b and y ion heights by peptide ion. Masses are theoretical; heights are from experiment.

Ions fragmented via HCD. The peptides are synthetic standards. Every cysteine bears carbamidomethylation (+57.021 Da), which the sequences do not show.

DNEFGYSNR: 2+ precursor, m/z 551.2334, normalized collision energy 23
175.119 (Intensität 19) [y1]  230.077 (Intensität 37) [b2]  289.162 (Intensität 5) [y2]  359.120 (Intensität 39) [b3]
376.194 (Intensität 29) [y3]  506.188 (Intensität 11) [b4]  539.257 (Intensität 18) [y4]  596.279 (Intensität 100) [y5]
743.347 (Intensität 73) [y6]  872.390 (Intensität 33) [y7]

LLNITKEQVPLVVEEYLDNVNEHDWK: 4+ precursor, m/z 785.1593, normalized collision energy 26
147.113 (Intensität 18) [y1]  227.175 (Intensität 84) [b2]  333.192 (Intensität 50) [y2]  341.218 (Intensität 43) [b3]
448.219 (Intensität 10) [y3]  454.302 (Intensität 12) [b4]  470.777 (Intensität 24) [b8++]  520.311 (Intensität 15) [b9++]
521.235 (Intensität 9) [y12+++]  521.241 (Intensität 9) [y8++]  555.350 (Intensität 22) [b5]  568.837 (Intensität 13) [b10++]
578.755 (Intensität 6) [y9++]  585.278 (Intensität 12) [y4]  625.379 (Intensität 7) [b11++]  635.297 (Intensität 9) [y10++]
674.914 (Intensität 8) [b12++]  700.341 (Intensität 100) [y17+++]  716.828 (Intensität 12) [y11++]  733.364 (Intensität 7) [y18+++]
781.350 (Intensität 20) [y12++]  812.488 (Intensität 11) [b7]  828.363 (Intensität 18) [y6]  845.871 (Intensität 31) [y13++]
861.762 (Intensität 5) [y21+++]  895.405 (Intensität 54) [y14++]  933.140 (Intensität 9) [y23+++]  940.546 (Intensität 39) [b8]
944.939 (Intensität 39) [y15++]  971.154 (Intensität 62) [y24+++]  1001.481 (Intensität 16) [y16++]  1039.615 (Intensität 57) [b9]
1041.475 (Intensität 20) [y8]  1050.008 (Intensität 94) [y17++]  1099.542 (Intensität 5) [y18++]  1156.502 (Intensität 15) [y9]
1269.586 (Intensität 9) [y10]  1432.649 (Intensität 7) [y11]  1690.734 (Intensität 3) [y13]

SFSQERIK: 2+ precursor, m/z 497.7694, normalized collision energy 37
147.113 (Intensität 9) [y1]  235.108 (Intensität 19) [b2]  260.197 (Intensität 3) [y2]  322.140 (Intensität 2) [b3]
337.203 (Intensität 1) [y5++]  380.719 (Intensität 12) [y6++]  416.298 (Intensität 11) [y3]  454.253 (Intensität 4) [y7++]
545.341 (Intensität 17) [y4]  673.399 (Intensität 20) [y5]  735.342 (Intensität 5) [b6]  760.431 (Intensität 100) [y6]
848.426 (Intensität 1) [b7]  907.500 (Intensität 2) [y7]

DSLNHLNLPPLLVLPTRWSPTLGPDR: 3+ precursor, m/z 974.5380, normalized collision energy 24
175.119 (Intensität 13) [y1]  567.252 (Intensität 23) [b5]  680.336 (Intensität 37) [b6]  748.404 (Intensität 6) [y13++]
755.405 (Intensität 3) [y7]  794.379 (Intensität 15) [b7]  869.499 (Intensität 15) [b16++]  907.463 (Intensität 42) [b8]
959.549 (Intensität 4) [y17++]  1008.075 (Intensität 100) [y18++]  1064.618 (Intensität 22) [y19++]  1121.639 (Intensität 64) [y20++]
1178.181 (Intensität 35) [y21++]  1246.710 (Intensität 7) [y22++]  1374.248 (Intensität 6) [b25++]

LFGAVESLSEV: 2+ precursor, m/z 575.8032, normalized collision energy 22
118.086 (Intensität 100) [y1]  247.129 (Intensität 28) [y2]  261.160 (Intensität 37) [b2]  334.161 (Intensität 34) [y3]
389.218 (Intensität 14) [b4]  488.287 (Intensität 41) [b5]  534.277 (Intensität 17) [y5]  617.329 (Intensität 28) [b6]
663.320 (Intensität 20) [y6]  704.361 (Intensität 18) [b7]  817.445 (Intensität 39) [b8]  904.477 (Intensität 15) [b9]
1033.520 (Intensität 37) [b10]

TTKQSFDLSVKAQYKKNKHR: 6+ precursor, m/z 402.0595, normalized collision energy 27
147.429 (Intensität 1) [y3+++]  156.593 (Intensität 3) [y2++]  175.119 (Intensität 16) [y1]  203.103 (Intensität 3) [b2]
220.640 (Intensität 1) [y3++]  230.132 (Intensität 1) [b4++]  277.662 (Intensität 1) [y4++]  312.178 (Intensität 9) [y2]
331.198 (Intensität 1) [b3]  341.709 (Intensität 6) [y5++]  391.560 (Intensität 4) [y9+++]  404.695 (Intensität 1) [b7++]
405.756 (Intensität 4) [y6++]  434.258 (Intensität 27) [y10+++]  440.273 (Intensität 3) [y3]  459.256 (Intensität 3) [b4]
467.281 (Intensität 22) [y11+++]  487.288 (Intensität 5) [y7++]  496.292 (Intensität 100) [y12+++]  533.986 (Intensität 35) [y13+++]
546.288 (Intensität 1) [b5]  551.317 (Intensität 5) [y8++]  554.316 (Intensität 8) [y4]  572.329 (Intensität 44) [y14+++]
586.836 (Intensität 28) [y9++]  621.351 (Intensität 3) [y15+++]  650.362 (Intensität 1) [y16+++]  650.883 (Intensität 27) [y10++]
682.411 (Intensität 5) [y5]  700.418 (Intensität 5) [y11++]  743.934 (Intensität 11) [y12++]  808.384 (Intensität 1) [b7]
810.506 (Intensität 1) [y6]  857.989 (Intensität 1) [y14++]  973.569 (Intensität 1) [y7]

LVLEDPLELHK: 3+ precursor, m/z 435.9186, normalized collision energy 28
147.113 (Intensität 17) [y1]  213.160 (Intensität 81) [b2]  284.172 (Intensität 25) [y2]  326.244 (Intensität 7) [b3]
368.721 (Intensität 65) [y6++]  397.256 (Intensität 18) [y3]  426.235 (Intensität 43) [y7++]  490.756 (Intensität 15) [y8++]
526.298 (Intensität 33) [y4]  547.298 (Intensität 97) [y9++]  570.313 (Intensität 9) [b5]  596.832 (Intensität 18) [y10++]
639.382 (Intensität 16) [y5]  667.366 (Intensität 5) [b6]  736.435 (Intensität 100) [y6]  851.462 (Intensität 85) [y7]
980.505 (Intensität 45) [y8]  1093.589 (Intensität 4) [y9]

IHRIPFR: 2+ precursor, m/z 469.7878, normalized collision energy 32
175.119 (Intensität 100) [y1]  251.150 (Intensität 46) [b2]  309.198 (Intensität 6) [b5++]  322.187 (Intensität 2) [y2]
344.716 (Intensität 26) [y5++]  382.732 (Intensität 7) [b6++]  407.251 (Intensität 37) [b3]  413.246 (Intensität 50) [y6++]
419.240 (Intensität 44) [y3]  520.335 (Intensität 21) [b4]  532.324 (Intensität 57) [y4]  688.425 (Intensität 8) [y5]
764.457 (Intensität 45) [b6]

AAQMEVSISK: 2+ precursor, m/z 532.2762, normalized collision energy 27
143.081 (Intensität 33) [b2]  147.113 (Intensität 6) [y1]  234.145 (Intensität 20) [y2]  271.140 (Intensität 35) [b3]
347.229 (Intensität 7) [y3]  402.181 (Intensität 4) [b4]  434.261 (Intensität 36) [y4]  461.239 (Intensität 33) [y8++]
496.758 (Intensität 9) [y9++]  531.223 (Intensität 3) [b5]  533.329 (Intensität 26) [y5]  630.292 (Intensität 2) [b6]
662.372 (Intensität 50) [y6]  793.412 (Intensität 100) [y7]  921.471 (Intensität 33) [y8]  992.508 (Intensität 2) [y9]

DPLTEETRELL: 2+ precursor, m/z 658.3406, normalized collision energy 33
132.102 (Intensität 7) [y1]  213.087 (Intensität 46) [b2]  245.186 (Intensität 4) [y2]  326.171 (Intensität 26) [b3]
427.219 (Intensität 11) [b4]  471.730 (Intensität 2) [b8++]  530.330 (Intensität 6) [y4]  536.251 (Intensität 4) [b9++]
556.261 (Intensität 2) [b5]  600.827 (Intensität 3) [y10++]  631.377 (Intensität 26) [y5]  685.304 (Intensität 1) [b6]
760.420 (Intensität 28) [y6]  889.463 (Intensität 51) [y7]  942.453 (Intensität 2) [b8]  990.510 (Intensität 100) [y8]
1071.495 (Intensität 6) [b9]  1103.594 (Intensität 26) [y9]  1184.579 (Intensität 1) [b10]

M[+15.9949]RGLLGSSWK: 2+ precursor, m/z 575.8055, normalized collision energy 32
147.113 (Intensität 100) [y1]  304.144 (Intensität 5) [b2]  322.681 (Intensität 3) [b6++]  333.192 (Intensität 58) [y2]
366.197 (Intensität 3) [b7++]  409.713 (Intensität 1) [b8++]  420.224 (Intensität 22) [y3]  474.249 (Intensität 11) [b4]
502.288 (Intensität 5) [y9++]  507.256 (Intensität 10) [y4]  564.278 (Intensität 29) [y5]  587.333 (Intensität 25) [b5]
644.355 (Intensität 16) [b6]  677.362 (Intensität 16) [y6]  731.387 (Intensität 27) [b7]  818.419 (Intensität 98) [b8]
847.467 (Intensität 20) [y8]  1004.498 (Intensität 40) [b9]

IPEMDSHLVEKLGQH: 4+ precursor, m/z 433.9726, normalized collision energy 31
156.077 (Intensität 100) [y1]  211.144 (Intensität 5) [b2]  227.624 (Intensität 10) [y4++]  284.135 (Intensität 3) [y2]
291.672 (Intensität 7) [y5++]  341.157 (Intensität 45) [y3]  354.201 (Intensität 5) [y9+++]  356.193 (Intensität 4) [y6++]
383.212 (Intensität 28) [y10+++]  421.554 (Intensität 5) [y11+++]  427.217 (Intensität 3) [b11+++]  454.241 (Intensität 33) [y4]
462.269 (Intensität 16) [y8++]  465.235 (Intensität 8) [y12+++]  471.227 (Intensität 1) [b4]  508.249 (Intensität 2) [y13+++]
530.799 (Intensität 13) [y9++]  540.600 (Intensität 58) [y14+++]  574.315 (Intensität 23) [y10++]  582.336 (Intensität 17) [y5]
586.254 (Intensität 3) [b5]  631.828 (Intensität 24) [y11++]  640.321 (Intensität 3) [b11++]  697.348 (Intensität 23) [y12++]
711.378 (Intensität 28) [y6]  761.870 (Intensität 27) [y13++]  810.447 (Intensität 28) [y7]  923.531 (Intensität 14) [y8]
1060.590 (Intensität 1) [y9]